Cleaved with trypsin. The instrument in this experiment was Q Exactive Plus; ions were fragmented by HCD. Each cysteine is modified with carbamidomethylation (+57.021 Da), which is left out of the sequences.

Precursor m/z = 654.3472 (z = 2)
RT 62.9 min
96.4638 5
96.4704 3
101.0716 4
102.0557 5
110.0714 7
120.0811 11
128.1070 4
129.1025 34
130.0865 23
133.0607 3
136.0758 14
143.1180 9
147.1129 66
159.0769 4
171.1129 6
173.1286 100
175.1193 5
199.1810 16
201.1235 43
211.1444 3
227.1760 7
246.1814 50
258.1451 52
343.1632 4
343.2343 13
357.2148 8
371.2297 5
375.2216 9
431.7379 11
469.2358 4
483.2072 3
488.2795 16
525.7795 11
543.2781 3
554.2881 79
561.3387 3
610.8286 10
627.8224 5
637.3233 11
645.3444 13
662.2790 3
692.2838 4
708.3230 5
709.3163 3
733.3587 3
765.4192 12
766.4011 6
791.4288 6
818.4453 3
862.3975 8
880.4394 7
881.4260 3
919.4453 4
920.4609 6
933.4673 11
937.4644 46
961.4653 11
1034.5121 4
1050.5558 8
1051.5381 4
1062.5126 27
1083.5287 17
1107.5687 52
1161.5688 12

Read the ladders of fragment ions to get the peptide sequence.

Precursor record: m/z 654.3472 | charge 2+ | neutral mass 1306.680 Da.

The y-ion series, read from the C-terminus, with a start of 19.018 (water plus a proton):
y1 147.1129: +128.0951 = K
y2 246.1814: +99.0685 = V
y3 375.2216: +129.0402 = E
y5 637.3233: +262.1017 = tentatively D + F, order unknown
y6 765.4192: +128.0959 = K
y7 880.4394: +115.0202 = D
y8 937.4644: +57.0250 = G
y9 1050.5558: +113.0914 = L/I
y10 1107.5687: +57.0129 = G
MH+ minus the last y ion: 200.12 = tentatively L/I + S, or T + V, order unknown

With a proton (1.007) as the starting point, the b ladder from the N-terminus reads:
b2 201.1235: +200.1162 = tentatively L/I + S, or T + V, order unknown
b3 258.1451: +57.0216 = G
b4 371.2297: +113.0846 = L/I
b6 543.2781: +172.0484 = tentatively D + G, order unknown
b8 818.4453: +275.1672 = tentatively F + K, order unknown
b9 933.4673: +115.0220 = D
b10 1062.5126: +129.0453 = E
Last b -> MH+ - H2O (whole peptide): 227.16 = tentatively K + V, order unknown

b 818.4453 plus y 637.3233 differs from the neutral mass plus two protons by 147.07 = F

Result: (200.1162 Da)GLGDKFDEVK, incomplete where a mass is shown. Mass does not tell L from I, so L stands for either.

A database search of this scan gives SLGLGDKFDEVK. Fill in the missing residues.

200.1162 = SL (calculated 200.116)
The whole peptide comes to 1306.677 Da, against 1306.680 measured.

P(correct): 99%
Matched peaks: immonium E = 102.0557 | immonium F = 120.0811 | y1-H2O = 129.1025 | y1-NH3 = 130.0865 | internal LG-CO = 143.1180 | y1 = 147.1129 | internal LG = 171.1129 | a2 = 173.1286 | b2 = 201.1235 | y2 = 246.1814 | b3 = 258.1451 | internal GLGD = 343.1632 | a4 = 343.2343 | y3-H2O = 357.2148 | b4 = 371.2297 | y3 = 375.2216 | y8(2+) = 469.2358 | y9(2+) = 525.7795 | b6 = 543.2781 | y10(2+) = 554.2881 | y11(2+) = 610.8286 | y5 = 637.3233 | parent-H2O(2+) = 645.3444 | y6 = 765.4192 | b8 = 818.4453 | y7 = 880.4394 | y8-H2O = 919.4453 | b9 = 933.4673 | y8 = 937.4644 | a10 = 1034.5121 | y9 = 1050.5558 | b10 = 1062.5126 | y10 = 1107.5687